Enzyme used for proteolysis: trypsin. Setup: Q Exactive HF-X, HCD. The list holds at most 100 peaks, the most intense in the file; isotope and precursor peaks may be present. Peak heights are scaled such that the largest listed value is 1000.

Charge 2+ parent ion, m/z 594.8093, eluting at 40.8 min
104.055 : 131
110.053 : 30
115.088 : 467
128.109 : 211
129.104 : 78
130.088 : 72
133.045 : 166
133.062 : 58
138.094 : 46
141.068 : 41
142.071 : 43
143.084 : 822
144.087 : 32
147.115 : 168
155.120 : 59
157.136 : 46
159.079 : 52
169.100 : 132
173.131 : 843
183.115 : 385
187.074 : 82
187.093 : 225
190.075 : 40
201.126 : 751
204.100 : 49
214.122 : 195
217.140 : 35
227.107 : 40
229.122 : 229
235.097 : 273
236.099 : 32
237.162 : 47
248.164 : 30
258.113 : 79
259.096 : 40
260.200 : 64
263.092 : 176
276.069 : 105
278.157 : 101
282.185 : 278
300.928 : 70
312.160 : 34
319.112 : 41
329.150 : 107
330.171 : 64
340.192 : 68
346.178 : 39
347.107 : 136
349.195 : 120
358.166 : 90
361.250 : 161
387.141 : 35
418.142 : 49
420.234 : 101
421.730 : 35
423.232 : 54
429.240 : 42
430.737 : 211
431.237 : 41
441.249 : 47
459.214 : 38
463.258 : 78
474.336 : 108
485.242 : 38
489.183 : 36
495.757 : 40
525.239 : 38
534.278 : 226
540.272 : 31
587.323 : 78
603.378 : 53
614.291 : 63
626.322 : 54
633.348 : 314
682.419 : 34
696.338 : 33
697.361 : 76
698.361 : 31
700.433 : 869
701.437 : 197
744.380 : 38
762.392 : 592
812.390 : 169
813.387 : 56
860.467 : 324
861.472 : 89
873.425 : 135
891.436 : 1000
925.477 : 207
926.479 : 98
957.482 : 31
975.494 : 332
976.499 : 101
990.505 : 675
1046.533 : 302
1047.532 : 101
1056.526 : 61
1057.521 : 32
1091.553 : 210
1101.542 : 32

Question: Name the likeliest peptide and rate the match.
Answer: AAADC(+57.02)PELTLK (firm, 99%)

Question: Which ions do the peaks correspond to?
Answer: 147.115 [y1 +K], 260.200 [y2 +L], 361.250 [y3 +T], 474.336 [y4 +L], 603.378 [y5 +E], 700.433 [y6 +P], 860.467 [y7 +C(+57.02)], 430.737 [y7 2+], 975.494 [y8 +D], 1046.533 [y9 +A], 143.084 [b2 +AA], 214.122 [b3 +A], 329.150 [b4 +D], 489.183 [b5 +C(+57.02)], 129.104 [y1-H2O], 130.088 [y1-NH3], 682.419 [y6-H2O], 421.730 [y7-H2O 2+], 957.482 [y8-H2O], 115.088 [a2], 258.113 [int AAD], 340.192 [int PEL], 347.107 [int ADC(+57.02)], 387.141 [int C(+57.02)PE], 418.142 [int AADC(+57.02)], 133.045 [immonium C(cam)], 144.087 [b2 13C], 431.237 [y7 2+ 13C], 701.437 [y6 13C], 861.472 [y7 13C], 976.499 [y8 13C], 1047.532 [y9 13C]
Another precursor seems to contribute: MMLDAYSQTK/2 at m/z 594.28, with 248.164 [y2], 263.092 [b2], 463.258 [y4], 626.322 [y5], 697.361 [y6], 812.390 [y7], 925.477 [y8]